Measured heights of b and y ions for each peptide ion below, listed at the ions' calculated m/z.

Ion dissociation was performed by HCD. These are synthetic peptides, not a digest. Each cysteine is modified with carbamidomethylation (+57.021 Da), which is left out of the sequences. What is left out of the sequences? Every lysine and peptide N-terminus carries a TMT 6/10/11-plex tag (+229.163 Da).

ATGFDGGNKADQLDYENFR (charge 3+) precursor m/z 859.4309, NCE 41
(175.119,470) [y1] / (301.207,480) [b1] / (322.187,140) [y2] / (402.255,220) [b2] / (436.230,350) [y3] /
(459.276,210) [b3] / (565.273,70) [y4] / (606.345,130) [b4] / (653.861,100) [b9++] / (689.380,60) [b10++] /
(721.372,460) [b5] / (728.336,999) [y5] / (746.893,310) [b11++] / (778.393,70) [b6] / (810.923,100) [b12++] /
(835.415,60) [b7] / (843.363,100) [y6] / (867.465,30) [b13++] / (924.978,130) [b14++] / (928.460,90) [y14++] /
(949.458,60) [b8] / (956.447,50) [y7] / (1084.506,290) [y8] / (1199.533,60) [y9] / (1201.587,30) [b18++] /
(1270.570,40) [y10]

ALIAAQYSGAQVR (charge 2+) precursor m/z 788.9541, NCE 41
(175.119,440) [y1] / (274.187,100) [y2] / (301.207,999) [b1] / (402.246,50) [y3] / (414.291,779) [b2] /
(473.283,40) [y4] / (527.375,430) [b3] / (530.305,80) [y5] / (598.413,470) [b4] / (617.337,80) [y6] /
(669.450,280) [b5] / (780.400,100) [y7] / (797.508,280) [b6] / (908.458,70) [y8] / (960.572,40) [b7] /
(979.496,150) [y9] / (1047.604,20) [b8] / (1050.533,280) [y10] / (1104.625,20) [b9] / (1163.617,160) [y11] /
(1175.662,20) [b10] / (1276.701,100) [y12]

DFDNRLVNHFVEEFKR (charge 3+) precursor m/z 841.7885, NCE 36
(175.119,680) [y1] / (340.226,149) [y3++] / (345.197,383) [b1] / (404.748,191) [y4++] / (439.222,170) [b5++] /
(469.269,42) [y5++] / (492.266,106) [b2] / (495.764,42) [b6++] / (532.377,42) [y2] / (545.298,64) [b7++] /
(592.337,42) [y7++] / (602.320,170) [b8++] / (607.292,999) [b3] / (660.867,170) [y8++] / (670.849,340) [b9++] /
(679.445,213) [y3] / (717.888,106) [y9++] / (744.383,213) [b10++] / (767.422,85) [y10++] / (793.917,106) [b11++] /
(808.488,170) [y4] / (823.964,106) [y11++] / (858.439,85) [b12++] / (902.015,42) [y12++] / (922.960,85) [b13++] /
(937.530,149) [y5] / (959.036,723) [y13++] / (1016.550,42) [y14++] / (1036.599,170) [y6] / (1089.589,42) [b7] /
(1090.084,170) [y15++] / (1175.123,276) [b15++] / (1203.632,64) [b8] / (1320.726,64) [y8] / (1434.769,42) [y9]

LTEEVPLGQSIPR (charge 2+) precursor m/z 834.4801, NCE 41
(175.119,170) [y1] / (272.172,390) [y2] / (329.188,10) [y6++] / (343.254,350) [b1] / (385.256,70) [y3] /
(444.302,170) [b2] / (472.288,70) [y4] / (573.345,330) [b3] / (600.346,30) [y5] / (657.368,90) [y6] /
(702.387,999) [b4] / (770.452,40) [y7] / (801.456,699) [b5] / (867.505,400) [y8] / (898.508,50) [b6] /
(966.573,250) [y9] / (1011.592,70) [b7] / (1068.614,60) [b8] / (1095.616,150) [y10] / (1196.672,30) [b9] /
(1224.658,80) [y11] / (1283.704,20) [b10] / (1325.706,190) [y12]

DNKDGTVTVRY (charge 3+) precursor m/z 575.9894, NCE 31
(466.266,999) [b4++] / (545.301,200) [b6++] / (594.835,200) [b7++] / (645.359,400) [b8++] / (691.385,400) [y10++] /
(795.436,400) [y7]

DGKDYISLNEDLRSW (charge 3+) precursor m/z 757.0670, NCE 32
(205.097,130) [y1] / (292.129,60) [y2] / (345.197,899) [b1] / (380.242,30) [b3++] / (402.219,10) [b2] /
(437.755,799) [b4++] / (448.230,20) [y3] / (519.287,130) [b5++] / (561.314,999) [y4] / (575.829,240) [b6++] /
(619.345,130) [b7++] / (675.887,110) [b8++] / (732.909,80) [b9++] / (797.430,80) [b10++] / (805.384,10) [y6] /
(854.943,889) [b11++] / (874.503,20) [b4] / (911.485,40) [b12++] / (919.427,50) [y7] / (963.002,490) [y14++] /
(1032.511,20) [y8] / (1119.543,80) [y9] / (1232.627,20) [y10] / (1395.690,70) [y11]

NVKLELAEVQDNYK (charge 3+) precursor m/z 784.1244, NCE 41
(344.213,340) [b1] / (376.276,549) [y1] / (400.773,240) [b3++] / (443.282,120) [b2] / (457.315,170) [b4++] /
(521.837,999) [b5++] / (539.339,230) [y2] / (578.379,420) [b6++] / (613.897,380) [b7++] / (653.382,320) [y3] /
(678.419,410) [b8++] / (727.953,50) [b9++] / (768.409,170) [y4] / (791.982,20) [b10++] / (800.539,80) [b3] /
(849.496,40) [b11++] / (896.468,110) [y5] / (906.517,10) [b12++] / (913.624,40) [b4] / (995.536,60) [y6] /
(1042.666,90) [b5] / (1124.578,30) [y7] / (1155.750,30) [b6] / (1195.616,20) [y8] / (1226.787,30) [b7] /
(1308.700,10) [y9] / (1355.830,30) [b8]

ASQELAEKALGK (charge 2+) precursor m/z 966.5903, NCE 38
(301.207,539) [b1] / (376.276,490) [y1] / (388.239,360) [b2] / (433.297,769) [y2] / (516.298,340) [b3] /
(546.381,430) [y3] / (587.882,140) [y7++] / (644.424,180) [y8++] / (645.341,999) [b4] / (658.385,260) [b8++] /
(693.903,220) [b9++] / (750.445,170) [b10++] / (758.425,539) [b5] / (816.490,170) [y11++] / (829.462,350) [b6] /
(958.504,420) [b7] / (974.676,400) [y5] / (1103.719,210) [y6] / (1174.756,280) [y7] / (1287.840,260) [y8] /
(1315.762,260) [b8] / (1386.799,200) [b9]

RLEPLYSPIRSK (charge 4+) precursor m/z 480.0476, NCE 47
(193.639,939) [b1++] / (250.181,120) [b2++] / (310.208,50) [y3++] / (314.703,999) [b3++] / (363.229,809) [b4++] /
(366.750,50) [y4++] / (376.276,360) [y1] / (386.271,200) [b1] / (415.276,230) [y5++] / (419.771,919) [b5++] /
(458.793,250) [y6++] / (463.308,789) [y2] / (499.355,60) [b2] / (501.303,609) [b6++] / (540.324,410) [y7++] /
(544.819,400) [b7++] / (596.866,240) [y8++] / (628.398,230) [b3] / (645.393,280) [y9++] / (725.451,70) [b4] /
(766.456,30) [y11++] / (838.535,270) [b5] / (1001.598,40) [b6]

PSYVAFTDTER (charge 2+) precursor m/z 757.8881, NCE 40
(175.119,999) [y1] / (304.162,110) [y2] / (405.209,869) [y3] / (414.255,240) [b2] / (520.236,70) [y4] /
(577.318,430) [b3] / (621.284,40) [y5] / (676.387,430) [b4] / (747.424,440) [b5] / (768.352,70) [y6] /
(839.389,100) [y7] / (894.492,80) [b6] / (938.458,70) [y8] / (995.540,30) [b7] / (1101.521,40) [y9] /
(1110.567,80) [b8] / (1188.553,40) [y10] / (1340.657,50) [b10]